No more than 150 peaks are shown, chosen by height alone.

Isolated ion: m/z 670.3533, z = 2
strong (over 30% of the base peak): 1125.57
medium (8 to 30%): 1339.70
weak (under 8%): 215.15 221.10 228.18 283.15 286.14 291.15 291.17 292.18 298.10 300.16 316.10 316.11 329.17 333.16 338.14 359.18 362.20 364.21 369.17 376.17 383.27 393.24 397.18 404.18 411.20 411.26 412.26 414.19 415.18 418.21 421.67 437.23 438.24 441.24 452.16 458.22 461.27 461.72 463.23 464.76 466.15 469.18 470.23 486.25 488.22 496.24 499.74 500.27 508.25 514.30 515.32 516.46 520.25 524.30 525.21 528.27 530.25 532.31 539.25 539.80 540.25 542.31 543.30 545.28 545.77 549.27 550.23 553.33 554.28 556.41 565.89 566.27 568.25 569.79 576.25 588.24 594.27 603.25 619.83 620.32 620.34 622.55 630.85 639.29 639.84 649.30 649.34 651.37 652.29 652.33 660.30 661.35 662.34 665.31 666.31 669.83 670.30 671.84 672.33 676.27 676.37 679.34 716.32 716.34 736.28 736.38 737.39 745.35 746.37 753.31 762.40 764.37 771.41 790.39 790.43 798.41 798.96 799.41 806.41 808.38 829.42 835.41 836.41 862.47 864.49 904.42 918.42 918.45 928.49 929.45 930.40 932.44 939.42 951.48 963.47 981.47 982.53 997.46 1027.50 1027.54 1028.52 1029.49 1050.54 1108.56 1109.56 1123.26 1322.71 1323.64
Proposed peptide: TIPVMHEAVASGK (confidence 0.99)
Mods: none
Calculated mass: 1338.6966 Da
Precursor error: -3.4 ppm
Share of listed intensity explained: 73%
Cleavages seen: 10 of 12
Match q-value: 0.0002
From protein: Adenylosuccinate synthetase (purA, B2UPQ6)
Observed mass: 1338.692 Da
Specificity: one end was not made by the enzyme
Peak identities: y3 = 291.17; y4 = 362.20; y5 = 461.27; y6 = 532.31; y7 = 661.35; y8 = 798.41; y9 = 929.45; y10 = 1028.52; y11 = 1125.57; y12(2+) = 619.83; b4 = 411.26; b5 = 542.31; y6-H2O = 514.30; y11-NH3 = 1108.56; y11-H2O(2+) = 554.28; b4-H2O = 393.24; b5-H2O = 524.30; b7-H2O = 790.39; precursor = 1339.70; HEA internal = 338.14; MHEA internal = 469.18; PVMHEA internal = 665.31; PVMHEA internal isotope = 666.31; y8 isotope = 799.41

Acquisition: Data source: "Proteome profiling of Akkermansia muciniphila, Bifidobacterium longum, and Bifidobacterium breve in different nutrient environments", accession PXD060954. The sample comes from Akkermansia muciniphila ATCC BAA-835. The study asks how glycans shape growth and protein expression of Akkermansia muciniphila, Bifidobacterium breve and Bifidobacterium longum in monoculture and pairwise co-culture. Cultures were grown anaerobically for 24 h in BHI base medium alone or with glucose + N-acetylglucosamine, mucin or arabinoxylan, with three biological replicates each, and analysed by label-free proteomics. Experimental condition: strain: ATCC BAA-835; treatment: monoculture; medium: BHI base medium; material: cell pellet; time: 24 h. Proteins were proteolysed with trypsin. The instrument was timsTOF Pro.